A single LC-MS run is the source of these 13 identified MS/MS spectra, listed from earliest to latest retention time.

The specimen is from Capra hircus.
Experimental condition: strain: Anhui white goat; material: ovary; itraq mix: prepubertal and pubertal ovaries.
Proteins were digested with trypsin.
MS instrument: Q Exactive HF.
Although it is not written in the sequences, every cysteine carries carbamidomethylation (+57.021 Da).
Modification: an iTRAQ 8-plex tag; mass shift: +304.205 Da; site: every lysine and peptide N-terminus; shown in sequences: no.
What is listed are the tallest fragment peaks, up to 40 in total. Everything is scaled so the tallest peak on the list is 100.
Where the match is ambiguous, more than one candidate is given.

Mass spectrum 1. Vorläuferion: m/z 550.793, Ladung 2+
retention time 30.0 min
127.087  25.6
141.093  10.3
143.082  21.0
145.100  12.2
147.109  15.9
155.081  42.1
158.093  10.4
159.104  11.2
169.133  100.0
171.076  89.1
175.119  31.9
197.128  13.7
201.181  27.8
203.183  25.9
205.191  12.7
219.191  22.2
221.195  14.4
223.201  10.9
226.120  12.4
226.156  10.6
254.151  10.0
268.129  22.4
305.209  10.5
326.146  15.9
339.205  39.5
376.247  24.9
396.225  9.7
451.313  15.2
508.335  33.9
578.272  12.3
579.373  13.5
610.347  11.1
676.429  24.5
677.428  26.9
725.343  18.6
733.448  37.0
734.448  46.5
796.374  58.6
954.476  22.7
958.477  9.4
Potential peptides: {"AFSMGQR": 0.90}
Modified residues: only the fixed ones; Backbone bonds with an ion: 4 of 6; Order not shown by the fragments: M4-Q6
Annotation: y1 at 175.119, y5 at 578.272, y6 at 725.343, b1 at 376.247, b3 at 610.347, y1-NH3 at 158.093

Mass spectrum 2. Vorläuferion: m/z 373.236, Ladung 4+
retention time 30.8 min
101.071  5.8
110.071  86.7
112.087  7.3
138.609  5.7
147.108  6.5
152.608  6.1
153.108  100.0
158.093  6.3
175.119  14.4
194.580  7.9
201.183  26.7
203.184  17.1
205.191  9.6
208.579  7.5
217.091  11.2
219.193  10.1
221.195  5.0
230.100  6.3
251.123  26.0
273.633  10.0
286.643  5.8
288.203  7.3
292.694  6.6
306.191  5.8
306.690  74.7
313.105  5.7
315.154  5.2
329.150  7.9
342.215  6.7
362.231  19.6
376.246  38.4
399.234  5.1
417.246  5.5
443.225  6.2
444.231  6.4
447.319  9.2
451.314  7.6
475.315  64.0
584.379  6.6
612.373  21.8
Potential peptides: {"AVHILNSK": 0.85}
Modified residues: only the fixed ones; Backbone bonds with an ion: 4 of 7; Order not shown by the fragments: I4-S7
Annotation: y1 at 451.314, b1 at 376.246, b2 at 475.315, b3 at 612.373, b3(2+) at 306.690, a2 at 447.319, a3 at 584.379, imm(H) at 110.071

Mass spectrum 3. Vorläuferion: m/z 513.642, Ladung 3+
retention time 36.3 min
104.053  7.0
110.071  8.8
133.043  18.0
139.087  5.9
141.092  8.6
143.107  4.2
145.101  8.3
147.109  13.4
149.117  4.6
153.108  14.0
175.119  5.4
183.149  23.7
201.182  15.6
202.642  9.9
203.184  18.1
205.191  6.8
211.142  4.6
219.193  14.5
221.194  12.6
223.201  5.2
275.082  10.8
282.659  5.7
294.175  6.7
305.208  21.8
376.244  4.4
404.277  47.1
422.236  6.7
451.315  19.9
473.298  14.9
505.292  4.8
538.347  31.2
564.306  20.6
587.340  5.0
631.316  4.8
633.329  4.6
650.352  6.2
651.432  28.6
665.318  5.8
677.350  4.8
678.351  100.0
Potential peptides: {"VCNPIISK": 0.99}
Modified residues: only the fixed ones; Backbone bonds with an ion: 6 of 7; Order not shown by the fragments: P4-I5
Annotation: y1 at 451.315, y2 at 538.347, y3 at 651.432, b1 at 404.277, b2 at 564.306, b3 at 678.351, a3 at 650.352, internal PI-CO at 183.149, internal PI at 211.142, internal CN at 275.082, imm(C(cam)) at 133.043, intact tag at 305.208

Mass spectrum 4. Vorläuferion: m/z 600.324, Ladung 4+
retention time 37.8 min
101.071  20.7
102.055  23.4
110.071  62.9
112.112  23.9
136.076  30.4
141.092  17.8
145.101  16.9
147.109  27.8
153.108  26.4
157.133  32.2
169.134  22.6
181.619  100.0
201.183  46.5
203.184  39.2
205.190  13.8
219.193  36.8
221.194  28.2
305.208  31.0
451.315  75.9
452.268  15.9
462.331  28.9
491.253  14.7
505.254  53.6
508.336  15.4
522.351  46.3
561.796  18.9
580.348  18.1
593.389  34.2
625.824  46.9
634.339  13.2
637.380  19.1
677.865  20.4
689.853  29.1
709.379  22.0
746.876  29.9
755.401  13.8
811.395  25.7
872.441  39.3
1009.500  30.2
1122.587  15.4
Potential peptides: {"FQEYHIQQNEALAAK": 0.99}
Modified residues: only the fixed ones; Backbone bonds with an ion: 11 of 14; Order not shown by the fragments: F1-E3, A11-L12
Annotation: y1 at 451.315, y2 at 522.351, y3 at 593.389, b3 at 709.379, b4 at 872.441, b5 at 1009.500, b5(2+) at 505.254, b6 at 1122.587, b6(2+) at 561.796, b7(2+) at 625.824, b8(2+) at 689.853, b9(2+) at 746.876, b10(2+) at 811.395, imm(Q) at 101.071, imm(E) at 102.055, imm(H) at 110.071, imm(Y) at 136.076

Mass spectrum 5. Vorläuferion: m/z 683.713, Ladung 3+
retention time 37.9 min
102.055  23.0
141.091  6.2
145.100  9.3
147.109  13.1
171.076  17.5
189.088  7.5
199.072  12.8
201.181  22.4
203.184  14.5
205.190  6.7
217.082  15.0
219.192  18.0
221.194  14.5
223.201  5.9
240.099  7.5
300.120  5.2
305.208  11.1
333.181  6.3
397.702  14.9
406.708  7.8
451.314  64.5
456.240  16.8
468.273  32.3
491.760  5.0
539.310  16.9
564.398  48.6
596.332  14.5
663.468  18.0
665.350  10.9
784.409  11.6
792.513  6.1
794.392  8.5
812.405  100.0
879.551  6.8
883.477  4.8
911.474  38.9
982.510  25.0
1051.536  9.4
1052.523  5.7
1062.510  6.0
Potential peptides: {"YAGSEVASTSEVLK": 0.99}
Modified residues: only the fixed ones; Backbone bonds with an ion: 10 of 13; Order not shown by the fragments: S4-E5, S8-S10
Annotation: y1 at 451.314, y2 at 564.398, y3 at 663.468, y4 at 792.513, b1 at 468.273, b2 at 539.310, b3 at 596.332, b5 at 812.405, b6 at 911.474, b7 at 982.510, b4-H2O at 665.350, b5-H2O at 794.392, b8-H2O at 1051.536, a5 at 784.409, a6 at 883.477, internal ST-H2O at 171.076, internal ST at 189.088, internal SE-H2O at 199.072, internal SE at 217.082, imm(E) at 102.055

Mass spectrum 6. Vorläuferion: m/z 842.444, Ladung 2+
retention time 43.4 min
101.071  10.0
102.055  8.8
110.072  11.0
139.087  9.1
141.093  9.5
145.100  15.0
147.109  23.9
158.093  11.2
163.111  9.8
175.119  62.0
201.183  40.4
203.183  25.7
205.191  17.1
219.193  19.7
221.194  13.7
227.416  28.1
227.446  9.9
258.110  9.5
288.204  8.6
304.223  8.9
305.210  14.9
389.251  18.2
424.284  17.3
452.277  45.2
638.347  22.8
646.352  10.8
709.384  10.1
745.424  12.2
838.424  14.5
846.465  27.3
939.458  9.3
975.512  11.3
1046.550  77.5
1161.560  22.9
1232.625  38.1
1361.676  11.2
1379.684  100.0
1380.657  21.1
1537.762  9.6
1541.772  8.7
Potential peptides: {"FADAETVQETLR": 0.99}
Modified residues: only the fixed ones; Backbone bonds with an ion: 9 of 11; Order not shown by the fragments: A2-D3, Q8-E9
Annotation: y1 at 175.119, y2 at 288.204, y3 at 389.251, y5 at 646.352, y6 at 745.424, y7 at 846.465, y8 at 975.512, y9 at 1046.550, y11 at 1232.625, b1 at 452.277, b3 at 638.347, b4 at 709.384, b5 at 838.424, y1-NH3 at 158.093, a1 at 424.284, internal QE at 258.110, imm(Q) at 101.071, imm(E) at 102.055, intact tag at 305.210

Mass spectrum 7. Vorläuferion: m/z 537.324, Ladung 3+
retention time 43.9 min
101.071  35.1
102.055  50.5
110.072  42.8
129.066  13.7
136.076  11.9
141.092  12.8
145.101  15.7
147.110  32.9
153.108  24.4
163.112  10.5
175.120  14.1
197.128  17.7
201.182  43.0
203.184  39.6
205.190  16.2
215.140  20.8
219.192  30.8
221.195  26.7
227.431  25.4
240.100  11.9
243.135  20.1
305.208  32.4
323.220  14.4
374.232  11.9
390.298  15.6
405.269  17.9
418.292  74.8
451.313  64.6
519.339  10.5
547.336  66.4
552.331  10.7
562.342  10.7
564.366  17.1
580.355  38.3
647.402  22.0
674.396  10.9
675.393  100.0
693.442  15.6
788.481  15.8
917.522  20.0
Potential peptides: {"LEQLELEK": 0.99}
Modified residues: only the fixed ones; Backbone bonds with an ion: 7 of 7; Order not shown by the fragments: none
Annotation: y1 at 451.313, y2 at 580.355, y3 at 693.442, b1 at 418.292, b2 at 547.336, b3 at 675.393, b4 at 788.481, b5 at 917.522, y2-H2O at 562.342, a1 at 390.298, a2 at 519.339, a3 at 647.402, internal LE-CO at 215.140, internal LE at 243.135, imm(Q) at 101.071, imm(E) at 102.055, intact tag at 305.208

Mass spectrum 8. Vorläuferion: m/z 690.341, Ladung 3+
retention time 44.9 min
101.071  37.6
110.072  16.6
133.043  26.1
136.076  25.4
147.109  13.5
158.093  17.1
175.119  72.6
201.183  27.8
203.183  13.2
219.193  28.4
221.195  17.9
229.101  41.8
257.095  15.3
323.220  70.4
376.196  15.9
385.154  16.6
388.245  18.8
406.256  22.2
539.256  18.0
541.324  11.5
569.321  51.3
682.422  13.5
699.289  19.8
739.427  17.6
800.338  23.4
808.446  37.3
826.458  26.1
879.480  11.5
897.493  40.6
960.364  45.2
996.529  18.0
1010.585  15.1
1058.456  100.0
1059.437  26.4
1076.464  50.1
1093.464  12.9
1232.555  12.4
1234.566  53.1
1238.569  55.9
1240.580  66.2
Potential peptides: {"TYLGSALVCTCYGGSR": 0.99}
Modified residues: only the fixed ones; Backbone bonds with an ion: 12 of 15; Order not shown by the fragments: L3-G4, G13-S15
Annotation: y1 at 175.119, y4 at 376.196, y5 at 539.256, y6 at 699.289, y7 at 800.338, y8 at 960.364, y9 at 1059.437, b1 at 406.256, b2 at 569.321, b4 at 739.427, b5 at 826.458, b6 at 897.493, b7 at 1010.585, y1-NH3 at 158.093, b5-H2O at 808.446, b6-H2O at 879.480, a2 at 541.324, imm(C(cam)) at 133.043, imm(Y) at 136.076

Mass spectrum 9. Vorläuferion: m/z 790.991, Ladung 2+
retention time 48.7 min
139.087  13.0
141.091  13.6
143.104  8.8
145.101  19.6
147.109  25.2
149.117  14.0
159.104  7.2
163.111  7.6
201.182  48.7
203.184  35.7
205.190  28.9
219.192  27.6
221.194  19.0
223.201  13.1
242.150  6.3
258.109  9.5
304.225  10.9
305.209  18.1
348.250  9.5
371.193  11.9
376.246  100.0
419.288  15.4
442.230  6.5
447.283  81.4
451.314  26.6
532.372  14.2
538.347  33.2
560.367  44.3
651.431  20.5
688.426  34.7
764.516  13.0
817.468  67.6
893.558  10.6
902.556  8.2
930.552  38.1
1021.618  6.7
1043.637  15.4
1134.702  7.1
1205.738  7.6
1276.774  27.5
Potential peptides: {"AALQELLSK": 0.99}
Modified residues: only the fixed ones; Backbone bonds with an ion: 8 of 8; Order not shown by the fragments: none
Annotation: y1 at 451.314, y2 at 538.347, y3 at 651.431, y4 at 764.516, y5 at 893.558, y6 at 1021.618, y7 at 1134.702, y8 at 1205.738, b1 at 376.246, b2 at 447.283, b3 at 560.367, b4 at 688.426, b5 at 817.468, b6 at 930.552, b7 at 1043.637, a1 at 348.250, a2 at 419.288, a3 at 532.372, a6 at 902.556, internal LQ at 242.150, internal QE at 258.109, internal LQE at 371.193, internal ALQE at 442.230, intact tag at 305.209

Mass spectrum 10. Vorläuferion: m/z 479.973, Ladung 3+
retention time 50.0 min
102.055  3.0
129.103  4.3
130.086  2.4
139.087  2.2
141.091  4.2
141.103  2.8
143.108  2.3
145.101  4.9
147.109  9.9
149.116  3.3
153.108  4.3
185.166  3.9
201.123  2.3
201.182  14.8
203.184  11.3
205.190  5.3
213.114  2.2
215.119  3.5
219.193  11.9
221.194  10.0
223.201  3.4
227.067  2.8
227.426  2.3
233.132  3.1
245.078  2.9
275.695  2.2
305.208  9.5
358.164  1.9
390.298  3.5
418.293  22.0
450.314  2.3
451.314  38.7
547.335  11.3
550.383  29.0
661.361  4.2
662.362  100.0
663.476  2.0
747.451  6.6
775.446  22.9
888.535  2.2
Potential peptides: {"LEDLIVK": 0.99}
Modified residues: only the fixed ones; Backbone bonds with an ion: 6 of 6; Order not shown by the fragments: none
Annotation: y1 at 451.314, y2 at 550.383, y2(2+) at 275.695, y3 at 663.476, b1 at 418.293, b2 at 547.335, b3 at 662.362, b4 at 775.446, b5 at 888.535, a1 at 390.298, a4 at 747.451, internal ED-H2O at 227.067, internal ED at 245.078, imm(E) at 102.055, intact tag at 305.208

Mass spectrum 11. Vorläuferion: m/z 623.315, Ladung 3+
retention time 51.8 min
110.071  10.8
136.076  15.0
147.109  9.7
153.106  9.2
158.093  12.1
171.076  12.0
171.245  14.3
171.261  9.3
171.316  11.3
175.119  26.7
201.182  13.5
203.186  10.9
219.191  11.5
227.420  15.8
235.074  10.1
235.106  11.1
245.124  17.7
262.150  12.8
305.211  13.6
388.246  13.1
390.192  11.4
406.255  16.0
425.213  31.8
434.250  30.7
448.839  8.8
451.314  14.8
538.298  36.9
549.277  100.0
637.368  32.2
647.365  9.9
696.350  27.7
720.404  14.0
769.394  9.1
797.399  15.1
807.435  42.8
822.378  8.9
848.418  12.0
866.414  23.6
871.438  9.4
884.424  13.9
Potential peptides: {"EDFTSLSM[Oxidation]VLYSR": 0.99}
Modified residues: oxidation on M8; Backbone bonds with an ion: 11 of 12; Order not shown by the fragments: S7-M8
Annotation: y1 at 175.119, y2 at 262.150, y3 at 425.213, y4 at 538.298, y5 at 637.368, y7 at 871.438, b1 at 434.250, b2 at 549.277, b3 at 696.350, b4 at 797.399, b5 at 884.424, y1-NH3 at 158.093, y2-NH3 at 245.124, y6-CH4SO at 720.404, y7-CH4SO at 807.435, b5-H2O at 866.414, a1 at 406.255, internal SM[Oxidation] at 235.074, imm(Y) at 136.076, intact tag at 305.211

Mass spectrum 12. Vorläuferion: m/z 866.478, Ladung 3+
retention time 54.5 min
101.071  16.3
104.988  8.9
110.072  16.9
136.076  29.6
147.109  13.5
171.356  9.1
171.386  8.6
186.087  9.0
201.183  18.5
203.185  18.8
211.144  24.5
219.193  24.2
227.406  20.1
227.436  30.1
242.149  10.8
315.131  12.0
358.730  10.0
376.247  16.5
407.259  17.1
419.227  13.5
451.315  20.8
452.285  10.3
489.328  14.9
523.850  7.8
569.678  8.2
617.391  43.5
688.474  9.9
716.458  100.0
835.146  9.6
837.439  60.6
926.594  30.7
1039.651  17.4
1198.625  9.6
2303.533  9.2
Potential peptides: {"AIGAVPLIQGEYMIPCEK": 0.90}
Modified residues: only the fixed ones; Backbone bonds with an ion: 7 of 17; Order not shown by the fragments: G3-A4, P6-L7, I8-I14, P15-E17
Annotation: y1 at 451.315, y4 at 837.439, y4(2+) at 419.227, b1 at 376.247, b2 at 489.328, b4 at 617.391, b5 at 716.458, b7 at 926.594, internal QG at 186.087, internal PL at 211.144, internal IQ at 242.149, internal PLIQ at 452.285, imm(Q) at 101.071, imm(Y) at 136.076

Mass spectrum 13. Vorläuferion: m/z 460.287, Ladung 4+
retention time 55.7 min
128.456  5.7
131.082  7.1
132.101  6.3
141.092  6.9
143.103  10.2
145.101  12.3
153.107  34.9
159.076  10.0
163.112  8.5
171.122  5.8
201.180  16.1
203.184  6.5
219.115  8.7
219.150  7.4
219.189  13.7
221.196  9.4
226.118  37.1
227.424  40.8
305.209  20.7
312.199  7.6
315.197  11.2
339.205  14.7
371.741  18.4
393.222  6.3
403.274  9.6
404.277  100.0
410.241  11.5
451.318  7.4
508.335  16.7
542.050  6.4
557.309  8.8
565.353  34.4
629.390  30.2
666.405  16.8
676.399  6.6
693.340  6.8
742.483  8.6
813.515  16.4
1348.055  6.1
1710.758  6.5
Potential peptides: {"VPQIAFVITGGK": 0.99}
Modified residues: only the fixed ones; Backbone bonds with an ion: 8 of 11; Order not shown by the fragments: P2-Q3, F6-I8
Annotation: y1 at 451.318, y2 at 508.335, y3 at 565.353, y4 at 666.405, b1 at 404.277, b3 at 629.390, b4 at 742.483, b5 at 813.515, internal PQIA at 410.241, internal PQIAF at 557.309, intact tag at 305.209